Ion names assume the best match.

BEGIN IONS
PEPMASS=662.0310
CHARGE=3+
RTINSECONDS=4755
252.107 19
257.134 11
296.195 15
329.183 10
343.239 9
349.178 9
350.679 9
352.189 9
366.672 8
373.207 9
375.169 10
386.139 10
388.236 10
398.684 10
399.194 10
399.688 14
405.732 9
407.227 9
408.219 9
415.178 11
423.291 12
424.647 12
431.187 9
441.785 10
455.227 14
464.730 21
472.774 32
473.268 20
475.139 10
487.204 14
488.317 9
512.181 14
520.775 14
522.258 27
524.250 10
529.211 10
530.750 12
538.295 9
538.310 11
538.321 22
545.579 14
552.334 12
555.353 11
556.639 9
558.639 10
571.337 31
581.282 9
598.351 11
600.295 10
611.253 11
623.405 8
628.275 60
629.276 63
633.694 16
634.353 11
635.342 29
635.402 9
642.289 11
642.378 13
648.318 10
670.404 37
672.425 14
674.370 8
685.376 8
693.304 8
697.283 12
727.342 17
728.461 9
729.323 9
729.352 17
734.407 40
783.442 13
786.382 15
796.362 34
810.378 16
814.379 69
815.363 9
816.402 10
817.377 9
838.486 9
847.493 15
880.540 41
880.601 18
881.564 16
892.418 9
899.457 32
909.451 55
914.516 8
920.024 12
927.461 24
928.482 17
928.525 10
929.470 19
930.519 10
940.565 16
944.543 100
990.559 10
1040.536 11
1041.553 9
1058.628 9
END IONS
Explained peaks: 407.227 (y3) | 522.258 (y4) | 635.342 (y5) | 734.407 (y6) | 847.493 (y7) | 944.543 (y8) | 472.774 (y8++) | 252.107 (b2) | 415.178 (b3) | 529.211 (b5) | 628.275 (b6) | 727.342 (b7) | 814.379 (b8) | 927.461 (b9) | 1040.536 (b10) | 520.775 (b10++) | 571.337 (y5-CH4SO) | 880.540 (y8-CH4SO) | 670.404 (y12-NH3++) | 512.181 (b5-NH3) | 611.253 (b6-NH3) | 796.362 (b8-H2O) | 398.684 (b8-H2O++) | 909.451 (b9-H2O) | 455.227 (b9-H2O++) | 786.382 (a8) | 423.291 (int IPLV) | 538.321 (int PLVLD)
Match: NHYGGVVSLIPLVLDLM(ox)K
Est. probability: 99%
Mods: oxidation on M17
Precursor error: -7.6 ppm
Share of listed intensity explained: 47%
Cleavages seen: 13 of 17
Order not fixed by the main ion series: N1-H2, L16-K18

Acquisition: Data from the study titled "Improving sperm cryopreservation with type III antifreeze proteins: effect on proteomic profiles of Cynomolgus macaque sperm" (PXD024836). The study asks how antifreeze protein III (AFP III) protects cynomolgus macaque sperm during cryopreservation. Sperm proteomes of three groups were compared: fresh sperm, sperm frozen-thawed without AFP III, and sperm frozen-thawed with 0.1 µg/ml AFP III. Cleaved with trypsin. The instrument used was timsTOF Pro.